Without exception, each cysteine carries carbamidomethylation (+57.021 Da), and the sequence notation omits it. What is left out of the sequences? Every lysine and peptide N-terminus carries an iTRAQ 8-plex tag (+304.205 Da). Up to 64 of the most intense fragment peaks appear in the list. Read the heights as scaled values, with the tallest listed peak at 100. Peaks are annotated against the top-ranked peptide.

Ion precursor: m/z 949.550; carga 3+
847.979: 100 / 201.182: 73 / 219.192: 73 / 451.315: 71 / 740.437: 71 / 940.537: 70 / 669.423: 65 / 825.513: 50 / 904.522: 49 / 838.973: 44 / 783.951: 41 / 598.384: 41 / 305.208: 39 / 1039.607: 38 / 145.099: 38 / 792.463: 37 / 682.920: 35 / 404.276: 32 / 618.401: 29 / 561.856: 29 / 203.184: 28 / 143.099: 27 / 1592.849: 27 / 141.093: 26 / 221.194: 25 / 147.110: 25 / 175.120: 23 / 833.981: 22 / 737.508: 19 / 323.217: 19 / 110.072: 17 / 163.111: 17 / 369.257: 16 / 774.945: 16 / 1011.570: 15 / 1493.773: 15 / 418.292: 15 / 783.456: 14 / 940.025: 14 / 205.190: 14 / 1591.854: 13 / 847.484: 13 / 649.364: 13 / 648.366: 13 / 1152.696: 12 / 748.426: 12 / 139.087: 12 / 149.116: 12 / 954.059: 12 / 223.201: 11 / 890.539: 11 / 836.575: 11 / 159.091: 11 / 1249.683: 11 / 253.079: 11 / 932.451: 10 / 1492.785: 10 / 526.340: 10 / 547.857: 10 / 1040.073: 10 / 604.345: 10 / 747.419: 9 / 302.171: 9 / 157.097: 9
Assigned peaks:
ion	m/z
int. GV	157.097
b1(2+)	369.257
y1	451.315
b5(2+)	526.340
b6(2+)	561.856
y2	598.384
b7(2+)	618.401
y3	669.423
b8(2+)	682.920
b1	737.508
b9(2+)	740.437
b10-18(2+)	774.945
b10(2+)	783.951
y5	825.513
b2	836.575
b11-18(2+)	838.973
b11(2+)	847.979
b12(2+)	904.522
y6	940.537
b13(2+)	954.059
b14(2+)	1011.570
y7	1039.607
b15(2+)	1040.073
y8	1152.696
Call: KVTGGALEDSQLVDGVAFK (99%)
Calculated monoisotopic mass: 2845.6317 Da | Share of listed intensity explained: 51% | Taxon: Penaeus vannamei | Observed mass: 2845.628 Da

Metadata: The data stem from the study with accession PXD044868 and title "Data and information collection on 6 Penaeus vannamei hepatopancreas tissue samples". Taxon: Penaeus vannamei. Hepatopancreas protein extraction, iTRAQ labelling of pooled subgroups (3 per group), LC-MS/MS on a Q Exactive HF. Sample details: material: hepatopancreas; treatment: white spot syndrome virus infection; time: 12 h post infection. The proteins had been digested by trypsin. Instrument used: Q Exactive HF.